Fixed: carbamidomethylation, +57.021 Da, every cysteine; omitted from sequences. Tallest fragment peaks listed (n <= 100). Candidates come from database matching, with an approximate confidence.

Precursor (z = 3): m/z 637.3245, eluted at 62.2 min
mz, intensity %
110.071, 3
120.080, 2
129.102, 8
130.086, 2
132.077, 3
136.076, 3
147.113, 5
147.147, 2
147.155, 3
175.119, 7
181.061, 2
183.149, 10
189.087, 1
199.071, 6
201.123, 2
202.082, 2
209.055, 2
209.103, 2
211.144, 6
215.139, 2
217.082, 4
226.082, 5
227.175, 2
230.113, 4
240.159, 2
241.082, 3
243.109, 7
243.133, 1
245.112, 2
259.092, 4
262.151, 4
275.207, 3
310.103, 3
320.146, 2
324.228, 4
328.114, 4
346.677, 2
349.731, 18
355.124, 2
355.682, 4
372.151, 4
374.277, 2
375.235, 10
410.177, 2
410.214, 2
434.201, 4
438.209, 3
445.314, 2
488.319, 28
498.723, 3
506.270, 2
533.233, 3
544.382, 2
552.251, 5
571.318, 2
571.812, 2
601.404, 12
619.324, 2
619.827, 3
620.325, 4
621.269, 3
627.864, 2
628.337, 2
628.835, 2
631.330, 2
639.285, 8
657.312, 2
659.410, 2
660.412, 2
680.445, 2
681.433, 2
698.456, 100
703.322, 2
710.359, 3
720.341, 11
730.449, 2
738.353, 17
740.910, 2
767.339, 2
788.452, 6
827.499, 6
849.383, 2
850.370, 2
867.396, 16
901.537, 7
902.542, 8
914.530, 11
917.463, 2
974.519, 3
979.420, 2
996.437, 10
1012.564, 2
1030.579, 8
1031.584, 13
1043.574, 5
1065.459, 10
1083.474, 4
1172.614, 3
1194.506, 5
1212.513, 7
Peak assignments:
175.119	y1+ +R
262.151	y2+ +S
375.235	y3+ +I
488.319	y4+ +I
601.404	y5+ +I
698.456	y6+ +P
349.731	y6++
827.499	y7+ +E
914.530	y8+ +S
1043.574	y9+ +E
1172.614	y10+ +E
230.113	b2+ +TQ
438.209	b4+ +AH
552.251	b5+ +N
639.285	b6+ +S
320.146	b6++
738.353	b7+ +V
867.396	b8+ +E
434.201	b8++
996.437	b9+ +E
498.723	b9++
1083.474	b10+ +S
1212.513	b11+ +E
680.445	y6-H2O+
681.433	y6-NH3+
621.269	b6-H2O+
720.341	b7-H2O+
849.383	b8-H2O+
850.370	b8-NH3+
979.420	b9-NH3+
1065.459	b10-H2O+
533.233	b10-H2O++
1194.506	b11-H2O+
703.322	b13-NH3++
410.214	a4+
710.359	a7+
183.149	int. PI-CO
189.087	int. ES-CO
199.071	int. ES-H2O
201.123	int. IS
202.082	int. NS
209.103	int. AH
211.144	int. PI
217.082	int. ES
227.175	int. II
241.082	int. EE-H2O
259.092	int. EE
324.228	int. PII
410.177	int. AHNS
110.071	imm(H)
What it could be:
- TQAHNSVEESEPIIISR	0.99
Formula: C80H132N24O30
Calculated monoisotopic mass: 1908.9541 Da
Explained intensity: 70%
Bond coverage: 14 of 16
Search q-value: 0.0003
Protein: Arrestin-related trafficking adapter 3 (ALY2, P47029)
Protein's organism: Saccharomyces cerevisiae
Measured neutral mass: 1908.952 Da

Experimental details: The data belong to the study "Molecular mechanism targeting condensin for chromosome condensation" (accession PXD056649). The sample derives from Saccharomyces cerevisiae. Recorded for this sample: material: recombinant full-length Sgo1 with condensin holo-complex; treatment: BS3 crosslinking; extract: gel band, GluC then trypsin digest. The proteins had been digested by trypsin. MS/MS acquired on Orbitrap Fusion Lumos.